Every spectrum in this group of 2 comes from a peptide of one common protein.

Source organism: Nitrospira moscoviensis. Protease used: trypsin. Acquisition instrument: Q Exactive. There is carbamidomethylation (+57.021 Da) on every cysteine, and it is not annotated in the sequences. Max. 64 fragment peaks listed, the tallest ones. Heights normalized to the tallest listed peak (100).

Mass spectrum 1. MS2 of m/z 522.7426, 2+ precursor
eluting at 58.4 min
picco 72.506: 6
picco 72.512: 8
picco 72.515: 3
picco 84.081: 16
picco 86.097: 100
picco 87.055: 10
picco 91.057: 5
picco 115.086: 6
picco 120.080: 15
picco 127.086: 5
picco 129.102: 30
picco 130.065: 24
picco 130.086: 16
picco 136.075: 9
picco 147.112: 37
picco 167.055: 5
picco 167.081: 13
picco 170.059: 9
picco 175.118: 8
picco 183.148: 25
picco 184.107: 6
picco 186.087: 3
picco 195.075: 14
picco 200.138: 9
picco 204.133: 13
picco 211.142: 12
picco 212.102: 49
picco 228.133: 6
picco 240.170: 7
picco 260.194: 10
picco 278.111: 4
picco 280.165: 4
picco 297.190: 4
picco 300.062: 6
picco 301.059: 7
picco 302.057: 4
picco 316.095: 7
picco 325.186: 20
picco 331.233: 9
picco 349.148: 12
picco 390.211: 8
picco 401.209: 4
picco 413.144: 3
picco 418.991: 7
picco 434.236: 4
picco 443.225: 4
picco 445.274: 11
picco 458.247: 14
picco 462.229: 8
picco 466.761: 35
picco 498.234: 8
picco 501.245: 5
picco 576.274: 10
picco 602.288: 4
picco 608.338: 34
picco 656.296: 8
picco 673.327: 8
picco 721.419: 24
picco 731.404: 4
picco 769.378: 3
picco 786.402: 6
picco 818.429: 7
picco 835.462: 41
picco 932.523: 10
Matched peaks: 86.097 L/I immonium; 147.112 y1; 129.102 y1-H2O; 84.081 K-NH3 immonium; 130.086 y1-NH3; 195.075 b2-CH4SO; 204.133 y2; 349.148 b4-CH4SO; 462.229 b5-CH4SO; 390.211 y3; 316.095 b3; 786.402 y7; 501.245 y4-H2O; 413.144 b4; 769.378 y7-NH3
Peptide call: (-17.03)-QM(+15.99)GPIEWGK
Confidence: 0.99
Probable second peptide in the scan: LPNIYNALK, charge 2, m/z 523.30; its peaks: 211.142 b2; 260.194 y2; 325.186 b3; 331.233 y3; 445.274 y4; 608.338 y5; 721.419 y6; 835.462 y7

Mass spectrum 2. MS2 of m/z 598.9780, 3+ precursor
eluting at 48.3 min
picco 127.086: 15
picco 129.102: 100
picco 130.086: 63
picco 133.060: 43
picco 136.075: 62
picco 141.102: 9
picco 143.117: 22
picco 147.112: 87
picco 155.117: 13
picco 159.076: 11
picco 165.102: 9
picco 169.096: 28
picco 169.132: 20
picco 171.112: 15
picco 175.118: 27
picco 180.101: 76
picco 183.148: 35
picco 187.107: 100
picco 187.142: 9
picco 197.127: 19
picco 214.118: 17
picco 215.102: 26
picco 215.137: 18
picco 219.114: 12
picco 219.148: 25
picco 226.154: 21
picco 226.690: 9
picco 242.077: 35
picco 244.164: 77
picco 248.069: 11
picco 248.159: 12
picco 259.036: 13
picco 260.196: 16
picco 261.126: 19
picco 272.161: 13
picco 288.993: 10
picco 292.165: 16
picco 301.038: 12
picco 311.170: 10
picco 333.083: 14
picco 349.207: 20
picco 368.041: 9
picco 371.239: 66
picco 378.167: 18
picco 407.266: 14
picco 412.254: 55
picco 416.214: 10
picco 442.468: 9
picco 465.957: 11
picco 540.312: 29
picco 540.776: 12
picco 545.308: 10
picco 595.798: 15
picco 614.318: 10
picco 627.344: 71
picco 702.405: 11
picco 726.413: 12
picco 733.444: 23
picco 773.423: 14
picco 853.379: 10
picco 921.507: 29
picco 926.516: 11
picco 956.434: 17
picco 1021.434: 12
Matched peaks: 187.107 a2; 129.102 y1-H2O; 147.112 y1; 244.164 y2; 627.344 y7; 130.086 y1-NH3; 136.075 Y immonium; 412.254 y4; 540.312 y6; 215.102 b2; 226.154 y2-H2O; 378.167 b3; 956.434 b8; 726.413 y8; 416.214 internal KTEG
Peptide call: DVYYKTEGIVSGAPAPK
Confidence: 0.99

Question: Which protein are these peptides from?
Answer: Cytochrome ubiquinol oxidase subunit I (NITMOv2_3643, A0A0K2GGF2).

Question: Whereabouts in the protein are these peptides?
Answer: DVYYKTEGIVSGAPAPK (53-69), QMGPIEWGK (523-531).

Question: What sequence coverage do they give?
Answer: 26 of the 634 residues, or 4%.